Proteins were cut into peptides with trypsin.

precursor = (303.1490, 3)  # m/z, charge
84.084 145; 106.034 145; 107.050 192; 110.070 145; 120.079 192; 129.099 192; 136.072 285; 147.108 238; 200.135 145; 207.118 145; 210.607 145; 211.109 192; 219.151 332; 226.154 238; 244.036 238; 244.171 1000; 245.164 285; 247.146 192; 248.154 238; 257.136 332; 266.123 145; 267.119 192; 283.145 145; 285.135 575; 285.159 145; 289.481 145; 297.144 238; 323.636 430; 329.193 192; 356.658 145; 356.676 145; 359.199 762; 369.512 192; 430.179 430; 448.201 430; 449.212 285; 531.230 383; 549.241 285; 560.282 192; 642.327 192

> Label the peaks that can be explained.
147.11 -> y1 | 244.17 -> y2 | 359.20 -> y3 | 285.14 -> b2 | 448.20 -> b3 | 549.24 -> b4 | 226.15 -> y2-H2O | 267.12 -> b2-H2O | 430.18 -> b3-H2O | 531.23 -> b4-H2O | 266.12 -> b4-H2O++ | 323.64 -> b5-H2O++ | 257.14 -> a2 | 297.14 -> precursor-H2O+++ | 84.08 -> K-NH3 immonium | 110.07 -> H immonium | 120.08 -> F immonium

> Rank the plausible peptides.
HFYTDPK
Confidence: very strong

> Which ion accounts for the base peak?
What appears at m/z 244.171 is y2, namely the last 2 residues (PK), charge 1+.

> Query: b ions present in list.
b2, b3 and b4.

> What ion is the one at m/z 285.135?
Peak m/z 285.135 -> b2: the first 2 residues (HF), charge 1+.